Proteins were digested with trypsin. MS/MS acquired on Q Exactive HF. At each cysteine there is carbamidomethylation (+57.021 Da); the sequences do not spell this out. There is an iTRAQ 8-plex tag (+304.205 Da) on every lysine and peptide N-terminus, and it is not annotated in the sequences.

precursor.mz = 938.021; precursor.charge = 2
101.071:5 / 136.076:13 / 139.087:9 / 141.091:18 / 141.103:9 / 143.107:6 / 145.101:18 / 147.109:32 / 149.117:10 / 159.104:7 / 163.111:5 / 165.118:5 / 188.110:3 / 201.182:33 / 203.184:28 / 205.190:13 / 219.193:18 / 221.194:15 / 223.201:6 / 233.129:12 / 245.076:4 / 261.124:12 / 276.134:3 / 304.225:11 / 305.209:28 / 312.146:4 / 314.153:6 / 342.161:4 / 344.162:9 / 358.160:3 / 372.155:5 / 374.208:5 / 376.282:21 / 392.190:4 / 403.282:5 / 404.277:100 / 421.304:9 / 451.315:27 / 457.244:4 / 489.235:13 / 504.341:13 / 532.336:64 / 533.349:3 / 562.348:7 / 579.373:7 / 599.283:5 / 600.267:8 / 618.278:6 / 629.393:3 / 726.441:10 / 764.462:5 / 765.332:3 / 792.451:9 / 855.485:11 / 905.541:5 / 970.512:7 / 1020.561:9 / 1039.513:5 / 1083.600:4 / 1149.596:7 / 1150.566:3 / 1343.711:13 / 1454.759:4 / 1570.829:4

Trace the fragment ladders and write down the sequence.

A neutral mass of 1874.027 Da follows from the precursor at m/z 938.021 with charge 2+.

y ions read from the C-terminal end; the starting point is water plus a proton (19.018):
y1 451.315: +432.297 = K(+304.21)
y2 579.373: +128.058 = Q
y3 726.441: +147.068 = F
y4 855.485: +129.044 = E
y5 970.512: +115.027 = D
y6 1083.600: +113.088 = L/I
y8 1343.711: +260.111 = a gap that fits L/I + M(+15.99), or P + Y (order open)
Delta (MH+ - last y): 531.32 = a gap that fits A + R, or L/I + N, or Q + V, after taking off the terminal +304.21 (order open)

Take a proton (1.007) as the start and read the b series from the N-terminus:
b1 404.277: +403.270 = V with the terminal +304.21
b2 532.336: +128.059 = Q
b3 629.393: +97.057 = P
b4 792.451: +163.058 = Y
b5 905.541: +113.090 = L/I
b6 1020.561: +115.020 = D
b7 1149.596: +129.035 = E
The whole peptide (MH+ - H2O) lies 707.43 above the last b ion, matching a gap (residues unknown)

The peptide VQPYLDEFQK is the match, with a theoretical mass of 1874.040 Da. Caveat: nothing in these steps tells L from I.

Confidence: confident
Fragment matches: {"imm. Q": 101.07, "imm. Y": 136.08, "int. PY-CO": 233.13, "int. DE": 245.08, "int. PY": 261.12, "int. FQ": 276.13, "tag ion": 305.21, "int. LDE": 358.16, "int. PYL": 374.21, "a1": 376.28, "b1": 404.28, "y1": 451.32, "int. PYLD": 489.24, "a2": 504.34, "b2": 532.34, "y2-NH3": 562.35, "y2": 579.37, "int. PYLDE": 618.28, "b3": 629.39, "y3": 726.44, "a4": 764.46, "b4": 792.45, "y4": 855.49, "b5": 905.54, "y5": 970.51, "b6": 1020.56, "y6": 1083.60, "b7": 1149.60, "y8": 1343.71, "y9-NH3": 1454.76}